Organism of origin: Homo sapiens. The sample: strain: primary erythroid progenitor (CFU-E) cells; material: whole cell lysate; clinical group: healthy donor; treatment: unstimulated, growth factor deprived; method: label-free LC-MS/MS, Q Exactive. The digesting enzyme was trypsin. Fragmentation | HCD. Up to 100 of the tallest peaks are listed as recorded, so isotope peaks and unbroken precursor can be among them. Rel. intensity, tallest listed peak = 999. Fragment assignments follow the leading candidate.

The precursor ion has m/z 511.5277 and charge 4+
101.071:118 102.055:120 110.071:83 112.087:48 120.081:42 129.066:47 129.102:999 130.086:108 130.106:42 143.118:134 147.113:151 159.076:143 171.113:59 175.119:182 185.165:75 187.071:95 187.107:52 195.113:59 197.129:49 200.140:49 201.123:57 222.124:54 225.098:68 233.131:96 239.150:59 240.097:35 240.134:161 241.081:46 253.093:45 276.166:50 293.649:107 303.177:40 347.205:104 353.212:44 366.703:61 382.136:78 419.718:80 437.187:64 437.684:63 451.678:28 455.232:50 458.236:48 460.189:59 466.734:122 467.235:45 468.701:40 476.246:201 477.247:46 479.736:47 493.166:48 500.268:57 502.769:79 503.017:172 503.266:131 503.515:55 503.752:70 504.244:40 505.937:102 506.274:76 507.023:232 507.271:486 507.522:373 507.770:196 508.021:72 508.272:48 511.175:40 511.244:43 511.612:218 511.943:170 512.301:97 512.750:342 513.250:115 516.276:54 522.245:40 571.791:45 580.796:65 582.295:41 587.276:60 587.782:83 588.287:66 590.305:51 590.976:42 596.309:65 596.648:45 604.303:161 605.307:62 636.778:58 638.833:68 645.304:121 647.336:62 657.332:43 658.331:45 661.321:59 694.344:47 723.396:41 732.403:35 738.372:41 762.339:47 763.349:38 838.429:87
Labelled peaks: 175.119: y1 +R, 276.166: y2 +T, 347.205: y3 +A, 476.246: y4 +E, 604.303: y5 +Q, 732.403: y6 +K, 366.703: y6 2+, 516.276: y9 2+ +VAE, 580.796: y10 2+ +E, 596.309: y15 3+, 458.236: y4-H2O, 587.276: y5-NH3, 293.649: y5-H2O 2+, 571.791: y10-H2O 2+, 239.150: b2-H2O, 240.134: b2-NH3, 120.081: b2-H2O 2+, 738.372: b6-NH3, 647.336: b11-H2O 2+, 101.071: a1, 507.023: precursor-H2O 4+, 507.271: precursor-NH3 4+, 102.055: imm. E, 112.087: imm. R-NH3, 477.247: y4 isotope, 507.522: precursor-NH3 4+ isotope, 507.770: precursor-NH3 4+ 2nd isotope, 508.021: precursor-NH3 4+ 3rd isotope, 596.648: y15 3+ isotope, 605.307: y5 isotope
Peptide: QKEQQLKEVAEKQEATR (99%)
Calculated monoisotopic mass: 2042.0756 Da
Precursor error: +3.0 ppm
Intensity explained: 35%
Cleavages seen: 9 of 16
Protein: Nuclear mitotic apparatus protein 1 (NUMA1, Q14980)
Species: Homo sapiens
Residues the ladder does not order: Q1-K2, E3-K7, V9-E11